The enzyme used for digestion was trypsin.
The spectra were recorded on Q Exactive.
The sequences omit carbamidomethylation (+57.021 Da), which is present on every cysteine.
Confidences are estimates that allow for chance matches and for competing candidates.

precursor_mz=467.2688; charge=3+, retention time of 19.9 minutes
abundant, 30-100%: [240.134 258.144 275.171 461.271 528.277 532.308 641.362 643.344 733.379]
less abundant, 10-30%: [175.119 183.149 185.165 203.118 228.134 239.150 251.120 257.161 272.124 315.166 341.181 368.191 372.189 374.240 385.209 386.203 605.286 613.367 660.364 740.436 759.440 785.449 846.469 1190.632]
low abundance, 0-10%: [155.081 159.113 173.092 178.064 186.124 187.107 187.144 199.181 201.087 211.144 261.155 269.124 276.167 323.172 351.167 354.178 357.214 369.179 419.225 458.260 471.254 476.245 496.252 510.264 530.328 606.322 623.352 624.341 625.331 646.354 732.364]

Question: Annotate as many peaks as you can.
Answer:
275.171 y2
374.240 y3
461.271 y4
532.308 y5
660.364 y6
759.440 y7
257.161 b2
372.189 b3
471.254 b4
528.277 b5
641.362 b6
740.436 b7
258.144 y2-NH3
357.214 y3-NH3
643.344 y6-NH3
239.150 b2-H2O
240.134 b2-NH3
354.178 b3-H2O
510.264 b5-H2O
623.352 b6-H2O
624.341 b6-NH3
613.367 a6
159.113 internal-SV-CO
187.107 internal-SV
228.134 internal-VQ
272.124 internal-DVG
315.166 internal-SVQ
385.209 internal-DVGI
386.203 internal-VQAS

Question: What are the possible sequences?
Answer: KQDVGIVQASVQK
How sure: almost certain
Other contenders: none

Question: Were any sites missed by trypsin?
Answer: Total missed: 1 (after K1).